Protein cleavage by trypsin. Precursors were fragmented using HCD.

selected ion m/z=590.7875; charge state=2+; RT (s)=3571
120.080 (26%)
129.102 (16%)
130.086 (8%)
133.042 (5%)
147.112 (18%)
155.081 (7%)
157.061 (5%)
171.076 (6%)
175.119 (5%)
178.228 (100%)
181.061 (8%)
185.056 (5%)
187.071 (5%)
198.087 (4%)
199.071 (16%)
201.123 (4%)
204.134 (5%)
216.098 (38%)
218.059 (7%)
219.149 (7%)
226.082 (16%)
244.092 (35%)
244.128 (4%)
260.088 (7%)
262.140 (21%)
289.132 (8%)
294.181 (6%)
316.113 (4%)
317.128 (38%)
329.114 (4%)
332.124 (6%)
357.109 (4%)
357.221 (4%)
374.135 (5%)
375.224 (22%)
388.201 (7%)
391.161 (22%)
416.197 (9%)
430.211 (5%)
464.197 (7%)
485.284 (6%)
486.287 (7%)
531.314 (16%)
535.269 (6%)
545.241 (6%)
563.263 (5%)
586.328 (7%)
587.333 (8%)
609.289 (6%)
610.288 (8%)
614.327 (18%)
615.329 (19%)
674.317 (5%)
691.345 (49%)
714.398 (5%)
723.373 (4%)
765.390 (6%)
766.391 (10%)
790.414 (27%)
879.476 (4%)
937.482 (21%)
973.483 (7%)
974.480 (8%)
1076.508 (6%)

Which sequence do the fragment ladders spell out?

With m/z 590.7875 and charge 2+, the precursor has a neutral mass of 1179.560 Da.

The y ladder begins at 19.018 (water plus a proton) and is read from the C-terminus:
y1 147.112: +128.094 = K
y2 262.140: +115.028 = D
y3 375.224: +113.084 = L/I
y(n) 531.314: +156.090 = maybe R, or G + V; order not shown
y(n) 691.345: +160.031 = C(+57.02)
y(n) 790.414: +99.069 = V
y(n) 937.482: +147.068 = F
Gap from the last y ion to MH+: 243.09 = maybe D + Q, or E + N, or G + W; order not shown

We read the b series from the N-terminus, starting from a proton (1.007):
b2 244.092: +243.085 = maybe D + Q, or E + N, or G + W; order not shown
b3 391.161: +147.069 = F

These singly charged ions give only part of the sequence: <243.085>FVC(+57.02)<156.090>LDK. Any L could be I.

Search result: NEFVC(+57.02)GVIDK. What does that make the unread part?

243.085 = NE (calculated 243.086)
156.090 = GV (calculated 156.090)
Its calculated mass is 1179.559 Da, and the precursor gives 1179.560.

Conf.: secure
Ion assignments: y1 = 147.112; y2 = 262.140; y3 = 375.224; y5 = 531.314; y6 = 691.345; y7 = 790.414; y8 = 937.482; b2 = 244.092; b3 = 391.161; y1-H2O = 129.102; y1-NH3 = 130.086; y2-H2O = 244.128; y6-NH3 = 674.317; b2-H2O = 226.082; b3-NH3 = 374.135; a2 = 216.098; internal C(+57.02)G = 218.059; internal VC(+57.02)G = 317.128; internal VC(+57.02)GV = 416.197; internal C(+57.02)GVI = 430.211; internal FVC(+57.02)G = 464.197; imm(F) = 120.080; imm(C(cam)) = 133.042